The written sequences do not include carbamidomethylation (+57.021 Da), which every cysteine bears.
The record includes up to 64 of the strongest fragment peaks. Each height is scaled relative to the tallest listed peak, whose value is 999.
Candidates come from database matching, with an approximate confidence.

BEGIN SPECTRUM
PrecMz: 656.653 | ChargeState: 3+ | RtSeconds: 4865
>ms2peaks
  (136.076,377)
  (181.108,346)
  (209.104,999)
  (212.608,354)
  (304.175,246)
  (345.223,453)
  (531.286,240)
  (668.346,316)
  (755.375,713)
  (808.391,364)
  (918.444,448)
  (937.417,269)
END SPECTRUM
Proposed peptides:
- HAIEELDEIYSHADGIR (99%)
Modifications: none
Chemical formula: C85H130N24O30
Calculated mass: 1966.9385 Da
Protein match: Type I restriction enzyme HsdR N-terminal domain-containing protein (PWF71_01115, A0AAJ5VBS8)
Location: 337-353
Neutral mass: 1966.937 Da
Residues the ladder does not order: H1-A2, I3-D7, A13-D14, G15-R17
Assigned peaks: 136.076 imm Y, 181.108 a2, 209.104 b2, 304.175 b3-H2O, 345.223 y3, 531.286 y5, 668.346 y6, 755.375 y7, 808.391 b7, 918.444 y8, 937.417 b8

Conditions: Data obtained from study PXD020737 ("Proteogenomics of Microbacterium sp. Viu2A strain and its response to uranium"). Species: Microbacterium sp. Sample conditions: strain: Viu2A. Digested with trypsin. MS/MS acquired on Q Exactive HF.